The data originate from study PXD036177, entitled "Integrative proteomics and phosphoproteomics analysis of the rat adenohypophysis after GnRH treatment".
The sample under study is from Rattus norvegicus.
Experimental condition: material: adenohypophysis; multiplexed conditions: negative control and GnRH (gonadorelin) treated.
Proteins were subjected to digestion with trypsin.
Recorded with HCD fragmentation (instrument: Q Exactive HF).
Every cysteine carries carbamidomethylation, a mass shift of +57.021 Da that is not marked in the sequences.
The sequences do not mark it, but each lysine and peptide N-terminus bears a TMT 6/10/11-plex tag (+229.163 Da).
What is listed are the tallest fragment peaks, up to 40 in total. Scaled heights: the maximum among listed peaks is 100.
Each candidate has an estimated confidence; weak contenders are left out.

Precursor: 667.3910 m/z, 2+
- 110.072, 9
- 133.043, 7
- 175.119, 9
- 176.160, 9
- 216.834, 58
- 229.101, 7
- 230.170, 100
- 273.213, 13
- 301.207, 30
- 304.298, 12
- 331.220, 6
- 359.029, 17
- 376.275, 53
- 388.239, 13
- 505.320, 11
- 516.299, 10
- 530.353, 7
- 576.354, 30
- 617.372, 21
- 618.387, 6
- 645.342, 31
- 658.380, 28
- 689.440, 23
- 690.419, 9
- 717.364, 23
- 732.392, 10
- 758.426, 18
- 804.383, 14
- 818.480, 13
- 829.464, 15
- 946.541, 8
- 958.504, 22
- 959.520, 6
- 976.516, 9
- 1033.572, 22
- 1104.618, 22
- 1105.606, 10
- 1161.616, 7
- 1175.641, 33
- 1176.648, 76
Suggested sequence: ASQELAEK
How sure: likely
Not ruled out: ASQEIAEK, long shot
Mass alone cannot separate the I and L versions.
Observed mass: 1332.767 Da
Assignments for the first candidate: 230.170 (whole tag) | 376.275 (y1+) | 645.342 (b4+) | 301.207 (b1+) | 576.354 (y3+) | 658.380 (p-H2O++) | 689.440 (y4+) | 958.504 (b7+) | 1033.572 (y7+) | 758.426 (b5+) | 829.464 (b6+) | 818.480 (y5+) | 273.213 (a1+) | 388.239 (b2+) | 505.320 (y2+) | 516.299 (b3+) | 946.541 (y6+)